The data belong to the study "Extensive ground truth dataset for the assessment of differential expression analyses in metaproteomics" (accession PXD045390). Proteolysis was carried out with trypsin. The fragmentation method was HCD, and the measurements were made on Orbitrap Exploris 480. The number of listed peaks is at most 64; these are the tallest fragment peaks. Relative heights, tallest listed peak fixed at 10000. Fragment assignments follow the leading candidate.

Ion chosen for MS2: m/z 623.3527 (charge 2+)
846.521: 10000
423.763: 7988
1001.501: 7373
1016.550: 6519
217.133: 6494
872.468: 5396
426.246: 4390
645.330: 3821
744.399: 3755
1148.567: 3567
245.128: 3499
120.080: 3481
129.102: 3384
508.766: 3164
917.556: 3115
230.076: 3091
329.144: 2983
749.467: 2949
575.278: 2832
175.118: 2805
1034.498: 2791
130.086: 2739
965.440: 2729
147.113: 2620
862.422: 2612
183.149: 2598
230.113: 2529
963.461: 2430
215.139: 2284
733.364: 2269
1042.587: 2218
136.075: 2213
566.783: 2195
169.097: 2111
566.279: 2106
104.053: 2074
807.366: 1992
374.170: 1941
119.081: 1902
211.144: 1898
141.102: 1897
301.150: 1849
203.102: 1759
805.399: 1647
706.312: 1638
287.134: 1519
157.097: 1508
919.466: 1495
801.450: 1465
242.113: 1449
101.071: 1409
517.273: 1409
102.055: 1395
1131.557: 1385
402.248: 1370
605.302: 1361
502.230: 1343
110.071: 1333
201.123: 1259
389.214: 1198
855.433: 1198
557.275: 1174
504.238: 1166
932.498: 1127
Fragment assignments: 175.118: y1, 426.246: y4, 749.467: y7, 846.521: y8, 423.763: y8^2+, 917.556: y9, 230.076: b3, 329.144: b4, 301.150: a4
Peptide: DGGVAPPILPPGR
Confidence: uncertain, 50%
Other possibilities: DGGVAPPLLPPGR [uncertain, 50%]
I/L variants: identical fragment masses.
Precursor neutral mass: 1244.691 Da